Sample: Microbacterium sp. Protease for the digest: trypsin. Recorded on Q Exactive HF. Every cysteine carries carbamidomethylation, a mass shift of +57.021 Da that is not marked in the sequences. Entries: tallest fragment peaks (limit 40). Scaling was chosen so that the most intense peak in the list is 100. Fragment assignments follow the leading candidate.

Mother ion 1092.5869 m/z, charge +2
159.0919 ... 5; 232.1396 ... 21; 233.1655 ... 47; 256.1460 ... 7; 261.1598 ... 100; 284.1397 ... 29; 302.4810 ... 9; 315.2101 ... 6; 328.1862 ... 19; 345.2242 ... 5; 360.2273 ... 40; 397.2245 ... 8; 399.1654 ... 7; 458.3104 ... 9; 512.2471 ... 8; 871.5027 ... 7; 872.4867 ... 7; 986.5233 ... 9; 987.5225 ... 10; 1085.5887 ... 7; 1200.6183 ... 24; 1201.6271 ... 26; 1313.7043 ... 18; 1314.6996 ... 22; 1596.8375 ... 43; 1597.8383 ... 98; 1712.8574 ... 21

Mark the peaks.
232.14 y2; 345.22 y3; 458.31 y4; 871.50 y8; 986.52 y9; 1085.59 y10; 1200.62 y11; 1313.70 y12; 1596.84 y14; 261.16 b2; 360.23 b3; 233.17 a2; 256.15 internal-PW-CO; 284.14 internal-PW; 328.19 internal-VLD; 397.22 internal-PWL; 399.17 internal-DPW; 512.25 internal-LDPW; 159.09 imm(W); 987.52 y9 isotope; 1201.63 y11 isotope; 1314.70 y12 isotope

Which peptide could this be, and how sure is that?
LFVLDPWLDVDQDAVLLGR
Confidence: 0.99

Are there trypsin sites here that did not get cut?
Missed sites: 0.